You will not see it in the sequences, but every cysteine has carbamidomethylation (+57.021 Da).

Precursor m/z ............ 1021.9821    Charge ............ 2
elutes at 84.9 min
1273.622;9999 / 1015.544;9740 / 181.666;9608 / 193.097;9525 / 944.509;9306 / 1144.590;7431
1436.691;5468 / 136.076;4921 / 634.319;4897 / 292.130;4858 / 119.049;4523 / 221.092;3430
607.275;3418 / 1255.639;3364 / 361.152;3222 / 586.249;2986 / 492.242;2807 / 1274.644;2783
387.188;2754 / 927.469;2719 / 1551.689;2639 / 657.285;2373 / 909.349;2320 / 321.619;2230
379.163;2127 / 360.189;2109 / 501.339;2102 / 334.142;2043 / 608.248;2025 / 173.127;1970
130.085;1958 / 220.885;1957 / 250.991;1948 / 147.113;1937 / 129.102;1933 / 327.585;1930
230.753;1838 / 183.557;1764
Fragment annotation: y1 = 147.113, y5 = 501.339, y9 = 944.509, y10 = 1015.544, y11 = 1144.590, y12 = 1273.622, y13 = 1436.691, y14 = 1551.689, b2 = 221.092, b3 = 292.130, b4 = 379.163, b5 = 492.242, b6 = 607.275, y1-H2O = 129.102, y1-NH3 = 130.085, y9-NH3 = 927.469, y12-H2O = 1255.639, b4-H2O = 361.152, a2 = 193.097, int(ASLD) = 387.188, Imm-Y = 136.076
Candidates: {"GYASLDYEEAGEQEAALVK": 0.99}
Monoisotopic mass: 2041.9480 Da | Error: +0.8 ppm | Backbone bonds with an ion: 11 of 18 | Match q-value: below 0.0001 | Taxon: Mycobacterium tuberculosis | Order not shown by the fragments: G1-Y2, G11-E14, A15-V18

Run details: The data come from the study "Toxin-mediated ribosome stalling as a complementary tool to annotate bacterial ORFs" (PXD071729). The sample is from Mycobacterium tuberculosis H37Rv. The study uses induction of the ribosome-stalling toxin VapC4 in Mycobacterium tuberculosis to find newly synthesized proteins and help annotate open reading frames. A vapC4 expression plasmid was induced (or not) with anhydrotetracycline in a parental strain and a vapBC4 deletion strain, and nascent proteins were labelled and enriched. Proteins were proteolysed with trypsin. The peptides were measured on Orbitrap Eclipse.